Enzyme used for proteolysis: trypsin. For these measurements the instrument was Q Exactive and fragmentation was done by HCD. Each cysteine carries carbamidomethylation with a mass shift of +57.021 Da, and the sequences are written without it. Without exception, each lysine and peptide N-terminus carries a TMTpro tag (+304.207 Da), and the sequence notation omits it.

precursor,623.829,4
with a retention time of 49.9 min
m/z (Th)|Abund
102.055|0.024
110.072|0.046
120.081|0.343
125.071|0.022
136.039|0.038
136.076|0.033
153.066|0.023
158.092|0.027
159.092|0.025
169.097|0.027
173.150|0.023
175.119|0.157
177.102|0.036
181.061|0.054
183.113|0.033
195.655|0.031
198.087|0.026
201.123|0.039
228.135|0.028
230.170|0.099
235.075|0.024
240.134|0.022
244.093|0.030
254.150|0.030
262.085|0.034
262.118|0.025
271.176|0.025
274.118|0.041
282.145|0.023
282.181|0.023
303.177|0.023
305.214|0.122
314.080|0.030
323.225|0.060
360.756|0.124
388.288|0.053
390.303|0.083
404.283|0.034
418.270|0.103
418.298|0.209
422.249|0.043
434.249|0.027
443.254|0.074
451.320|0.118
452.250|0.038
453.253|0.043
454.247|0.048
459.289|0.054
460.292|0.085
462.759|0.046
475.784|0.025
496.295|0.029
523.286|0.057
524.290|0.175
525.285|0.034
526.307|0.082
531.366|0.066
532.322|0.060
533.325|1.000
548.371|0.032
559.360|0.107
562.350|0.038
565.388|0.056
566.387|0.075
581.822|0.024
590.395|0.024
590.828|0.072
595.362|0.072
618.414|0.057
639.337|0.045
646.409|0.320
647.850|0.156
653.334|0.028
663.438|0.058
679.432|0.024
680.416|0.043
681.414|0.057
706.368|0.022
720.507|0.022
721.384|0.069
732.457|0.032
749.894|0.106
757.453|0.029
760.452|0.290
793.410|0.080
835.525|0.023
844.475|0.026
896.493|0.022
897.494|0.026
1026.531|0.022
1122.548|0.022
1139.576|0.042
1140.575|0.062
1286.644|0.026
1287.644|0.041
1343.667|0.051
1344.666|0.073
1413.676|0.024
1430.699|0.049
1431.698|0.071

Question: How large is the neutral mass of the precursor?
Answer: By the relation M = (m/z − 1.00728) × 4, M is 2491.287 Da.

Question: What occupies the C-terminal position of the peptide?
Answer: Arginine, symbol R.

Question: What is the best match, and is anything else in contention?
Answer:
1. IDINM[Oxidation]SGFNETDDLKR	high

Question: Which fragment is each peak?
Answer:
m/z 102.06: imm. E
m/z 120.08: imm. F
m/z 158.09: y1-NH3
m/z 175.12: y1
m/z 228.14: internal-IN
m/z 235.08: internal-M[Oxidation]S
m/z 244.09: internal-NE
m/z 262.09: internal-NM[Oxidation]
m/z 262.12: internal-FN
m/z 305.21: tag ion
m/z 360.76: y3++
m/z 390.30: a1
m/z 418.27: y4++
m/z 418.30: b1
m/z 475.78: y5++
m/z 526.31: y6++
m/z 533.33: b2
m/z 581.82: y7-H2O++
m/z 590.40: y2-NH3
m/z 590.83: y7++
m/z 618.41: a3
m/z 639.34: y8-NH3++
m/z 646.41: b3
m/z 647.85: y8++
m/z 720.51: y3
m/z 721.38: y9++
m/z 732.46: a4
m/z 749.89: y10++
m/z 760.45: b4
m/z 793.41: y11++
m/z 835.53: y4

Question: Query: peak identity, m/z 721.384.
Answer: The peak at m/z 721.384 belongs to y9++, i.e. the last 9 residues (FNETDDLKR), charge 2+.

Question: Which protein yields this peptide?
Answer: Plastin-3 (PLS3, P13797), residues 321 to 336.

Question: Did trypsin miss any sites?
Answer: It contains 1, located after K15.